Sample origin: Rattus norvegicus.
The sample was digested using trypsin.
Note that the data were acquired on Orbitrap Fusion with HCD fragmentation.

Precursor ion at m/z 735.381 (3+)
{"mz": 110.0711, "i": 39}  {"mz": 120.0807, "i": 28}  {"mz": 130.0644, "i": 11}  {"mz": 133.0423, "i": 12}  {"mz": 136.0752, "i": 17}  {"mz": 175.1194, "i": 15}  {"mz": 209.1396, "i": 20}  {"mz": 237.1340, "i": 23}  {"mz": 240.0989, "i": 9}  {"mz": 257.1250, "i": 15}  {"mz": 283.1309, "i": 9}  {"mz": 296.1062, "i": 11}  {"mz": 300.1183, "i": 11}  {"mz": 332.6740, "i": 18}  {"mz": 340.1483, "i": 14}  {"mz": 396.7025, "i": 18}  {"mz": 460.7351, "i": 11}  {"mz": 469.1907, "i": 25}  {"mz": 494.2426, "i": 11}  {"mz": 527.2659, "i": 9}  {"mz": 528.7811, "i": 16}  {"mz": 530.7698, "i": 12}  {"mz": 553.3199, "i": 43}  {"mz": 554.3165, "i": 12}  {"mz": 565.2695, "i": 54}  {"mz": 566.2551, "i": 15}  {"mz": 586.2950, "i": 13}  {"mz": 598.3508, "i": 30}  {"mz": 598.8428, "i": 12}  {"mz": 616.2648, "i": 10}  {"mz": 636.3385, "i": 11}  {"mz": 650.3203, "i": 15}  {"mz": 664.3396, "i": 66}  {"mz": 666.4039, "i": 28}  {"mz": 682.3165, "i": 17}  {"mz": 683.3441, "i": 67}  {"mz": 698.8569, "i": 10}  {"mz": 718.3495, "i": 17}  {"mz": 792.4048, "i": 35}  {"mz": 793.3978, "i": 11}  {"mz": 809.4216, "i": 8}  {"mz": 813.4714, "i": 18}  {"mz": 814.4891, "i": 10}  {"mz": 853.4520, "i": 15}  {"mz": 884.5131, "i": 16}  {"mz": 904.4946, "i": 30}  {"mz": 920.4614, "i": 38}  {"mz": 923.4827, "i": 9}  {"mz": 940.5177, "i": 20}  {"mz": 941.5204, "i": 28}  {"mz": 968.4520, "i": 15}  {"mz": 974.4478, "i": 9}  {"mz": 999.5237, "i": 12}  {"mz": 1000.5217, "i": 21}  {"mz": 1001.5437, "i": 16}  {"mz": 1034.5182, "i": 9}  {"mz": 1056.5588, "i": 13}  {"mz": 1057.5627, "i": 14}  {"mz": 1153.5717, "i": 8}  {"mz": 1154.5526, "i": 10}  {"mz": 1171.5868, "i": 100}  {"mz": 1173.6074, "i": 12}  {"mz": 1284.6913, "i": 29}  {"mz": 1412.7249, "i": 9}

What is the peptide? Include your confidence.
HVEQAVQQLN(+0.98)GDAFLGHALR (99%)

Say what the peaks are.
[(175.1194, "y1"), (553.3199, "y5"), (666.4039, "y6"), (813.4714, "y7"), (884.5131, "y8"), (999.5237, "y9"), (1056.5588, "y10"), (528.7811, "y10 2+"), (1171.5868, "y11"), (586.2950, "y11 2+"), (1412.7249, "y13"), (237.1340, "b2"), (494.2426, "b4"), (565.2695, "b5"), (664.3396, "b6"), (332.6740, "b6 2+"), (792.4048, "b7"), (396.7025, "b7 2+"), (920.4614, "b8"), (460.7351, "b8 2+"), (1153.5717, "y11-H2O"), (1154.5526, "y11-NH3"), (209.1396, "a2"), (257.1250, "int. QQ"), (110.0711, "imm(H)"), (120.0807, "imm(F)"), (1057.5627, "y10 isotope")]

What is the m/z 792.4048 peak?
Peak m/z 792.4048 -> b7: the first 7 residues (HVEQAVQ), charge 1+.

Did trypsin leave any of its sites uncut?
It has none.

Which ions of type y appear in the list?
y1, y5, y6, y7, y8, y9, y10, y11 and y13.

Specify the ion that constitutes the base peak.
Assignment for m/z 1171.5868: y11, i.e. the last 11 residues (NGDAFLGHALR), charge 1+.